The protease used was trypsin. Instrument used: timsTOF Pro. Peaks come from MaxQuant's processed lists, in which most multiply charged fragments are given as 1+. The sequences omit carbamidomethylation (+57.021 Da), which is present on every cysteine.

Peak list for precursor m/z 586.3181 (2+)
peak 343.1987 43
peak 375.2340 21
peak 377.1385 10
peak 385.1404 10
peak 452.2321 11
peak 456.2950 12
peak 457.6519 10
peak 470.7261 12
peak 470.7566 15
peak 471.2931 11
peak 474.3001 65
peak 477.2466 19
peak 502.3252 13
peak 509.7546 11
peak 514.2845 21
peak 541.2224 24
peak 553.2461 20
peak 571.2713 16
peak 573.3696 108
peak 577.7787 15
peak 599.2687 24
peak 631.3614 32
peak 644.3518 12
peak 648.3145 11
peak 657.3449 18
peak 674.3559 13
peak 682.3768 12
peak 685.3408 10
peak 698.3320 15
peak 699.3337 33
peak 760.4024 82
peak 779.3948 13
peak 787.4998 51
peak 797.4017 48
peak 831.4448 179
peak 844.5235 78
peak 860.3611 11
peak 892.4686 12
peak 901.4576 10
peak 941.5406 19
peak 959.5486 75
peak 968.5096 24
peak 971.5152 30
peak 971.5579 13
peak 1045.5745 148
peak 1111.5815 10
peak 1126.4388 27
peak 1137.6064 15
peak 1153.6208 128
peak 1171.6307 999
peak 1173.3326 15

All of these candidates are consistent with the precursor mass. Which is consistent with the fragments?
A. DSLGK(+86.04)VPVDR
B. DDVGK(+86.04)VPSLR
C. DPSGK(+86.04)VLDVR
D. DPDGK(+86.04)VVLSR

Candidate D: DPDGK(+86.04)VVLSR. b and y ion matches: 0 for A, 3 for B, 2 for C and 9 for D.

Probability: 0.90
Fragment matches:
y3+: 375.2340
y4+: 474.3001
y5+: 573.3696
y6+: 787.4998
y7+: 844.5235
y8+: 959.5486
b5+: 599.2687
b6+: 698.3320
b7+: 797.4017
y4-H2O+: 456.2950
y8-H2O+: 941.5406
b7-H2O+: 779.3948
b8-H2O+: 892.4686
a5+: 571.2713
precursor+: 1171.6307
int(PDGK(+86.04)VV): 682.3768